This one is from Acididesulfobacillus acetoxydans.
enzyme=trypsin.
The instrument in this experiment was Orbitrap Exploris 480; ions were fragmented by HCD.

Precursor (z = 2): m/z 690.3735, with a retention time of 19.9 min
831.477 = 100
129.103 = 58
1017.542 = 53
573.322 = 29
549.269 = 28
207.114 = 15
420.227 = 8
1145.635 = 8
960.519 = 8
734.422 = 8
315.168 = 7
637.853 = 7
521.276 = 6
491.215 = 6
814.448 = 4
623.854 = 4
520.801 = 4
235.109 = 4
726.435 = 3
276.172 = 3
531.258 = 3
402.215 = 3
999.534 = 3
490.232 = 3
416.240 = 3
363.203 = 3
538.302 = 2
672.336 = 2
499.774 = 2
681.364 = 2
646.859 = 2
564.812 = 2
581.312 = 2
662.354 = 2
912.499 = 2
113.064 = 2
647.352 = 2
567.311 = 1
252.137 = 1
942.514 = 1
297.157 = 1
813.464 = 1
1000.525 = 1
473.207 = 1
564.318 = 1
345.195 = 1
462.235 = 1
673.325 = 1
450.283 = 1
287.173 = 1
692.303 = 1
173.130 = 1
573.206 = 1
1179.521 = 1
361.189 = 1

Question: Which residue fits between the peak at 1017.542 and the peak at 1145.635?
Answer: The spacing comes out at 128.093. That corresponds to lysine (K), residue mass 128.095.

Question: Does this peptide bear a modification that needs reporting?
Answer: Nope.

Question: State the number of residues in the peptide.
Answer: 12 amino acid residues.

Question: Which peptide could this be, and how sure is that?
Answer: SFKGEPPVRYLS
Certainty: firm
Other contenders: none close

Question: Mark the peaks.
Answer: {"831.48": "y7", "1017.54": "y9", "573.32": "y10 2+", "549.27": "b5", "207.11": "a2", "420.23": "b4", "1145.64": "y10", "960.52": "y8", "734.42": "y6", "315.17": "int. KGE", "637.85": "b11 2+", "521.28": "y4-NH3", "814.45": "y7-NH3", "235.11": "b2", "726.44": "int. PPVRYL", "276.17": "int. FK", "531.26": "b5-H2O", "402.22": "b4-H2O", "999.53": "y9-H2O", "416.24": "y7 2+", "363.20": "b3", "538.30": "y4", "499.77": "b9 2+", "681.36": "p-H2O 2+", "646.86": "y11 2+", "564.81": "y10-NH3 2+", "581.31": "b10 2+", "942.51": "y8-H2O", "297.16": "int. KGE-H2O", "813.46": "y7-H2O", "1000.53": "y9-NH3", "564.32": "y10-H2O 2+", "345.20": "b3-H2O", "462.24": "int. FKGE", "450.28": "int. PPVR"}

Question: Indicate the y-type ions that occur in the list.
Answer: y4, y6, y7, y8, y9, y10 and y11.

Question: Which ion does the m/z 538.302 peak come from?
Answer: The signal at m/z 538.302 corresponds to y4, namely the last 4 residues (RYLS), charge 1+.

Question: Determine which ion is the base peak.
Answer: The signal at m/z 831.477 is annotated y7: the last 7 residues (PPVRYLS), charge 1+.